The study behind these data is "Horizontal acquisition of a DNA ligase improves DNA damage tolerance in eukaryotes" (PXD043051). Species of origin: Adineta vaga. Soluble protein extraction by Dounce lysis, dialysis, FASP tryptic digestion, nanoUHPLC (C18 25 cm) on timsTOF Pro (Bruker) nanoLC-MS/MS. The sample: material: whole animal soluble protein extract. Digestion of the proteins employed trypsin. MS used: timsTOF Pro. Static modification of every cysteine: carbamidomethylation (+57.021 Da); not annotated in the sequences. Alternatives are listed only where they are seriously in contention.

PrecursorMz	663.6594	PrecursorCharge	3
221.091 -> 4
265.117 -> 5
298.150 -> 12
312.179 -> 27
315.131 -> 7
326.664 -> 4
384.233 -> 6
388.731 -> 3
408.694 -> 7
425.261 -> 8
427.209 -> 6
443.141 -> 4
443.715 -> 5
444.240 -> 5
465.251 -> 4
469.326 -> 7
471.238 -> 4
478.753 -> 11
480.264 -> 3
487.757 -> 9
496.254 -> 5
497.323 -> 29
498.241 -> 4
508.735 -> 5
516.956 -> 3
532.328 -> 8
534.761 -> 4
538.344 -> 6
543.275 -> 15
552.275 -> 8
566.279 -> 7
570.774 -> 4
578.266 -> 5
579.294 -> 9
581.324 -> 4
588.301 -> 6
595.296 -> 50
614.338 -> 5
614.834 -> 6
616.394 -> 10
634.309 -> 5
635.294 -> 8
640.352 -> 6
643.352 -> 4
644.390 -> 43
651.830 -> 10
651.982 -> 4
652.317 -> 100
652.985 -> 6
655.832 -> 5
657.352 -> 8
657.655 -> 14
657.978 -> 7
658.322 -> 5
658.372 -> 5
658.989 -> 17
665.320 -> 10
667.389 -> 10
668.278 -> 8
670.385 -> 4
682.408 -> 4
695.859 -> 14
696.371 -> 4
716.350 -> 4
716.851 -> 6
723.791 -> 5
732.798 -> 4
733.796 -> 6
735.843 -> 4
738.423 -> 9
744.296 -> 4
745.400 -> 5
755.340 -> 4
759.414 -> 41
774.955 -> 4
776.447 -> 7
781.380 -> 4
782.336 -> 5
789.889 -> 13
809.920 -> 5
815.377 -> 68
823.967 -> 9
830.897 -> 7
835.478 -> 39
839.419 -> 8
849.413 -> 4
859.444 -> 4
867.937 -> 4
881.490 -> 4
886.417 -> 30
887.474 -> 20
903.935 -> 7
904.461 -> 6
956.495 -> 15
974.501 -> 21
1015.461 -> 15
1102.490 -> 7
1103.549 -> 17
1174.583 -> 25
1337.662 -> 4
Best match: (+27.99)-KINLFDQSEAYGPADHR
Conf.: very low, 30%
Explained peaks: y6 = 652.32 | y7 = 815.38 | y5 = 595.30 | b5 = 644.39 | b6 = 759.41 | y8 = 886.42 | y2 = 312.18 | b10 = 1174.58 | b8 = 974.50 | b7 = 887.47 | b9 = 1103.55 | b9-H2O++ = 543.28 | b8-H2O = 956.50 | y9 = 1015.46 | precursor-H2O+++ = 657.66 | y5++ = 298.15 | b8-H2O++ = 478.75 | b8++ = 487.76 | y6-NH3 = 635.29 | b9++ = 552.28 | precursor-NH3+++ = 657.98 | b15-NH3++ = 830.90 | y10 = 1102.49 | y3 = 427.21 | b3 = 384.23 | b7++ = 444.24 | y6-H2O = 634.31 | y5-NH3 = 578.27 | y8++ = 443.72 | b11 = 1337.66 | y6++ = 326.66 | y4 = 498.24